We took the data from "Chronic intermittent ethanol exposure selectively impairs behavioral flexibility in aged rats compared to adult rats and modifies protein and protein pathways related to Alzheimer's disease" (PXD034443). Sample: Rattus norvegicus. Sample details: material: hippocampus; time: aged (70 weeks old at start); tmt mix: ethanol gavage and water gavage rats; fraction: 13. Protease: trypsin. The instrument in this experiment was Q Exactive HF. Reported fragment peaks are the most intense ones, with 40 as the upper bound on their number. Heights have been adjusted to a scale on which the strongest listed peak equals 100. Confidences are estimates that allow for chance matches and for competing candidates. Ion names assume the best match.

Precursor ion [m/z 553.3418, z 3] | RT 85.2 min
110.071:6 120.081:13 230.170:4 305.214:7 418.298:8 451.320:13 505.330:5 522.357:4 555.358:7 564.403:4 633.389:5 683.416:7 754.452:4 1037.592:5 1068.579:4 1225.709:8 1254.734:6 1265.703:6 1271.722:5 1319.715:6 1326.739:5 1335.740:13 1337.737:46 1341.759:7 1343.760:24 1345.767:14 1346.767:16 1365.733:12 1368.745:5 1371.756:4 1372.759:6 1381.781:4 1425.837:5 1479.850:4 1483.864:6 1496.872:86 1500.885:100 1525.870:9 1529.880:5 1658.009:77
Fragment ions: {"y1": 451.32, "y2": 522.36, "y9": 1254.73, "b7": 1037.59, "y2-NH3": 505.33, "y4-H2O": 754.45, "prec": 1658.01, "whole tag": 305.21}
Peptide candidates: {"(+304.21)-VANIIAEVAK(+304.21) and a sodium ion in place of a proton (+21.982 Da), position not fixed by the fragments": "40%"}